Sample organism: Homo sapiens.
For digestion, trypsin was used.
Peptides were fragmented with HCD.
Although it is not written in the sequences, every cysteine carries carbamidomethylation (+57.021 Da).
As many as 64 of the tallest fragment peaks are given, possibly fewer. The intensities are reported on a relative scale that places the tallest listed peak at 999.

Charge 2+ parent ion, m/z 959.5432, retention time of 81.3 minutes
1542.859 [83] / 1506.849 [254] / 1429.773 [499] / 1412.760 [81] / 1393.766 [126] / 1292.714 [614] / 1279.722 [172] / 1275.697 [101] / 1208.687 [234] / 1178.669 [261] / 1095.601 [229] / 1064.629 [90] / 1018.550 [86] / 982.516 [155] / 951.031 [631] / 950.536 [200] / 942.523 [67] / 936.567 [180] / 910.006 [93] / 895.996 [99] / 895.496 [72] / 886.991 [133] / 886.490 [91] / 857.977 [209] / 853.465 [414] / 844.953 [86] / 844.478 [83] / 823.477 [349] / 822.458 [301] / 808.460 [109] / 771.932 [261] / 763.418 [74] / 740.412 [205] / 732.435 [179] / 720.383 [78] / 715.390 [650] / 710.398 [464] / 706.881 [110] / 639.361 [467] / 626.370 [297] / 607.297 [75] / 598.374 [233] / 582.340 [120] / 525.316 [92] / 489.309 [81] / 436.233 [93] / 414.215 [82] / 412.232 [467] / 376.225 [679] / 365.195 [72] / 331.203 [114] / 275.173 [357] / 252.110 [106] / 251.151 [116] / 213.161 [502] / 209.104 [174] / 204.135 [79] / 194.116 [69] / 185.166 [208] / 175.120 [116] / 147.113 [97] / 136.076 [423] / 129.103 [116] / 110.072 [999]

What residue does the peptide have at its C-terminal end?
K = lysine.

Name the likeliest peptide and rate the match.
1. VLYLHNNQLLAGGLHAGK, confident

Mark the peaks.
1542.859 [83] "y15" / 1506.849 [254] "b14" / 1429.773 [499] "y14" / 1412.760 [81] "?" / 1393.766 [126] "b13" / 1292.714 [614] "y13" / 1279.722 [172] "b11" / 1275.697 [101] "y13-NH3" / 1208.687 [234] "b10" / 1178.669 [261] "y12" / 1095.601 [229] "b9" / 1064.629 [90] "y11" / 1018.550 [86] "?" / 982.516 [155] "b8" / 951.031 [631] "prec-NH3 2+" / 950.536 [200] "prec-H2O 2+" / 942.523 [67] "?" / 936.567 [180] "y10" / 910.006 [93] "y17 2+" / 895.996 [99] "?" / 895.496 [72] "?" / 886.991 [133] "b17 2+ isotope" / 886.490 [91] "b17 2+" / 857.977 [209] "b16 2+" / 853.465 [414] "y16 2+" / 844.953 [86] "y16-NH3 2+" / 844.478 [83] "?" / 823.477 [349] "y9" / 822.458 [301] "b15 2+" / 808.460 [109] "?" / 771.932 [261] "y15 2+" / 763.418 [74] "y15-NH3 2+" / 740.412 [205] "b6" / 732.435 [179] "?" / 720.383 [78] "?" / 715.390 [650] "y14 2+" / 710.398 [464] "y8" / 706.881 [110] "y14-NH3 2+" / 639.361 [467] "y7" / 626.370 [297] "b5" / 607.297 [75] "?" / 598.374 [233] "a5" / 582.340 [120] "y6" / 525.316 [92] "y5" / 489.309 [81] "b4" / 436.233 [93] "?" / 414.215 [82] "internal-YLH" / 412.232 [467] "y4" / 376.225 [679] "b3" / 365.195 [72] "internal-LHN" / 331.203 [114] "?" / 275.173 [357] "y3" / 252.110 [106] "internal-HN" / 251.151 [116] "internal-LH" / 213.161 [502] "b2" / 209.104 [174] "internal-HA" / 204.135 [79] "y2" / 194.116 [69] "?" / 185.166 [208] "a2" / 175.120 [116] "?" / 147.113 [97] "y1" / 136.076 [423] "imm Y" / 129.103 [116] "y1-H2O" / 110.072 [999] "imm H"